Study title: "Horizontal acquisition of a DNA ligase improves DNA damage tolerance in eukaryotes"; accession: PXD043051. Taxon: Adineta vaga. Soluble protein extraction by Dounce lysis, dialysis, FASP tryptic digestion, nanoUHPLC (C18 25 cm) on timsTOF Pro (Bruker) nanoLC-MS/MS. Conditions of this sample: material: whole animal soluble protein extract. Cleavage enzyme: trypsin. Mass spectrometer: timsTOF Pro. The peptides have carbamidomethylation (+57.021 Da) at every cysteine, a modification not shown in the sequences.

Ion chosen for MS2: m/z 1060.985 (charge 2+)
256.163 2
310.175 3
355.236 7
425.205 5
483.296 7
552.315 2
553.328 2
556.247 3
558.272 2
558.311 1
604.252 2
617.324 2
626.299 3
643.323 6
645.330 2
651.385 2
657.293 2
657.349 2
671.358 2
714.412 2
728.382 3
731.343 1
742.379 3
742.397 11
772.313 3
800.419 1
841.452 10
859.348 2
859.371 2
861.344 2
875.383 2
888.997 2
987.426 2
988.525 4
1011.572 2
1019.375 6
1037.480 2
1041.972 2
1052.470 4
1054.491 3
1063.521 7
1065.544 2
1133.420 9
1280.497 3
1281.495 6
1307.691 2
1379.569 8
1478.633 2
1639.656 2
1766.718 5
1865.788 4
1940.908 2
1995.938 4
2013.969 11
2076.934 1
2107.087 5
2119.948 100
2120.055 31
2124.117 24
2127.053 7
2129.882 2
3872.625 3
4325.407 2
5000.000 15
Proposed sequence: ALAVQCVVFNCSDTMDYK
Match confidence: 99%
Chemical formula: C90H141N23O30S3; Calculated monoisotopic mass: 2119.9377 Da; Share of listed intensity explained: 29%; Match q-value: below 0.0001; Neutral mass: 2119.955 Da; Residues whose order the peaks leave open: A1-A3, Y17-K18
Fragment annotation: y2 = 310.18, y3 = 425.21, y4 = 556.25, y5 = 657.29, y6 = 772.31, y7 = 859.35, y8 = 1019.38, y9 = 1133.42, y10 = 1280.50, y11 = 1379.57, y12 = 1478.63, y14 = 1766.72, y15 = 1865.79, b3 = 256.16, b4 = 355.24, b5 = 483.30, b6 = 643.32, b7 = 742.40, b8 = 841.45, b9 = 988.53, b6-17 = 626.30, prec-17(2+) = 1052.47